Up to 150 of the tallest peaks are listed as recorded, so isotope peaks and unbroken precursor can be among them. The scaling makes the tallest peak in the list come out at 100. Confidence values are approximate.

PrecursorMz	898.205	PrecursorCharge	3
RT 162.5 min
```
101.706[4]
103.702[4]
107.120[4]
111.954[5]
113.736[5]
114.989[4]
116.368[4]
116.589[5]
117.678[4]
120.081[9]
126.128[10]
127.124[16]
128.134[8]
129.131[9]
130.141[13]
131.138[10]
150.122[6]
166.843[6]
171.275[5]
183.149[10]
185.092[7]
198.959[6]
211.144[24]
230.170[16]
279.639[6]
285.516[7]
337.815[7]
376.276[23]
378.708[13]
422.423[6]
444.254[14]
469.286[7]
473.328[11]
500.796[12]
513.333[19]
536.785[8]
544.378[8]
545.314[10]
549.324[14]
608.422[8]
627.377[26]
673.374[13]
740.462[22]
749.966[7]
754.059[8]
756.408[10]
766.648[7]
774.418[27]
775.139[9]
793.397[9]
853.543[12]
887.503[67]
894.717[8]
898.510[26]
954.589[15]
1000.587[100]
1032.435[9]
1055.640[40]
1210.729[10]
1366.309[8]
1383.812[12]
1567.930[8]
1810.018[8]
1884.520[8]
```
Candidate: (tmt)-SVEQTLLPLVSQITTLINHK(tmt)
Match probability: 0.99
Formula: C116[13C]8H212N28[15N]2O35 | Calculated monoisotopic mass: 2691.5940 Da | Backbone bonds with an ion: 14 of 19 | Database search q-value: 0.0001 | Species: Felis catus | Measured neutral mass: 2691.593 Da
Peak annotations: y1 376.276, y2 513.333, y3 627.377, y4 740.462, y5 853.543, y6 954.589, y7 1055.640, y10 1383.812, b3 545.314, b4 673.374, b5 774.418, b6 887.503, b7 1000.587, b9 1210.729, y6-NH3^2 469.286, b5-H2O 756.408, internal LP-CO 183.149, internal LP 211.144, cleaved tag 230.170, tag reporter 126.128, tag reporter 127.124, tag reporter 128.134, tag reporter 129.131, tag reporter 130.141, tag reporter 131.138

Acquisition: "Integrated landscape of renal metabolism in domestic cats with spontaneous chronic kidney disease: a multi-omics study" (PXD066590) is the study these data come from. The sample comes from Felis catus. Sample conditions: material: kidney medulla. Proteolysis was carried out with trypsin. Instrument = Orbitrap Fusion Lumos.